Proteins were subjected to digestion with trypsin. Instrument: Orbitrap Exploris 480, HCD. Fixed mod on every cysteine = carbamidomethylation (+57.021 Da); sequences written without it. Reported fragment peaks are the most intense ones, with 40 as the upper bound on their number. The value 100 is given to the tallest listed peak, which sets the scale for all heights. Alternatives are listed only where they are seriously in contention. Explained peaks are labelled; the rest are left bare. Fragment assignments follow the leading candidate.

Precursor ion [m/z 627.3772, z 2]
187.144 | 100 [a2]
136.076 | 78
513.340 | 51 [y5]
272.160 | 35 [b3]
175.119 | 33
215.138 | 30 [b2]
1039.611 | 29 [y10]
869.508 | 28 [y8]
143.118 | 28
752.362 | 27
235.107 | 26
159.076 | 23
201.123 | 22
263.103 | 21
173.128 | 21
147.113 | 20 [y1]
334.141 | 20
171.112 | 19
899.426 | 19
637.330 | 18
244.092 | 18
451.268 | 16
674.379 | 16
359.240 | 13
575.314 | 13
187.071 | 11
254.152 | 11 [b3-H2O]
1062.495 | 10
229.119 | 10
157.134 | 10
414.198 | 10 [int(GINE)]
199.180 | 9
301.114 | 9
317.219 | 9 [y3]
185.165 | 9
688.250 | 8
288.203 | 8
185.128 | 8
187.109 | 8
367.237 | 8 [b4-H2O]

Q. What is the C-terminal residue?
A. Lysine, i.e. K.

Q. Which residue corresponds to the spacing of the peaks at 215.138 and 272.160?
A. The gap equals 57.022 and corresponds to glycine (G), which has a residue mass of 57.021.

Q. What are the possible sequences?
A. TLGINELPVGIK
Conf.: 99%
Other possibilities: none

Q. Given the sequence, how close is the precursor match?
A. The theoretical m/z is 627.3768, which gives an error of +0.6 ppm.

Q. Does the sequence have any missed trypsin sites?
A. None were missed.

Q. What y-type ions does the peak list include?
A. y1, y3, y5, y8 and y10.